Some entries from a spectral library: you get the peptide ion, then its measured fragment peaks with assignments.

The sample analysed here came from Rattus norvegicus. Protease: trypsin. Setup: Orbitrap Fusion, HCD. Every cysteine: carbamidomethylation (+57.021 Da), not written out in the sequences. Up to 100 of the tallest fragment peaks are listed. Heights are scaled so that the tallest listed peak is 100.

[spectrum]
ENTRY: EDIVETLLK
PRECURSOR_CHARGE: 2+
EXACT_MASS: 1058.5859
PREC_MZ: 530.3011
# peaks
110.071 [4%] 120.081 [17%] 128.317 [3%] 129.066 [4%] 129.103 [9%](y1-H2O) 130.086 [9%](y1-NH3) 136.075 [4%] 143.118 [3%] 147.113 [23%](y1) 155.081 [3%]
156.422 [2%] 166.086 [2%] 167.081 [4%] 169.134 [6%] 173.092 [4%] 175.119 [11%] 181.061 [6%] 183.149 [4%] 185.165 [10%](internal-IV-CO) 187.144 [7%](internal-TL-CO)
197.128 [5%](internal-TL-H2O) 199.071 [19%] 201.123 [12%](internal-DI-CO) 213.088 [5%](internal-ET-H2O) 213.161 [4%](internal-IV) 215.140 [6%](internal-TL) 217.082 [12%](a2) 227.066 [26%](b2-H2O) 229.119 [9%](internal-DI) 231.096 [3%](internal-ET)
245.077 [42%](b2) 260.089 [3%] 260.196 [27%](y2) 294.144 [5%] 312.155 [25%] 326.172 [8%](internal-ETL-H2O) 328.224 [3%](internal-TLL) 330.166 [9%](a3) 340.151 [12%](b3-H2O) 344.182 [8%](internal-ETL)
351.724 [4%](y6²⁺) 358.161 [9%](b3) 373.281 [9%](y3) 393.214 [4%] 411.224 [10%] 415.258 [2%] 425.237 [7%] 439.223 [10%](b4-H2O) 440.221 [3%] 443.248 [11%](internal-IVET)
446.276 [3%] 456.313 [3%](y4-H2O) 457.264 [6%](y8-NH3²⁺) 465.905 [6%] 474.247 [5%] 474.327 [33%](y4) 498.251 [15%] 516.289 [3%] 538.326 [5%] 556.335 [5%]
585.362 [17%](y5-H2O) 603.371 [87%](y5) 612.307 [3%] 614.311 [6%] 642.334 [3%] 649.824 [8%] 653.354 [3%] 684.429 [5%](y6-H2O) 689.850 [3%] 698.199 [4%]
698.352 [74%] 702.439 [100%](y6) 702.594 [5%] 746.881 [5%] 779.373 [3%] 815.525 [27%](y7) 850.426 [4%] 930.550 [8%](y8) 947.457 [4%]
Conf.: secure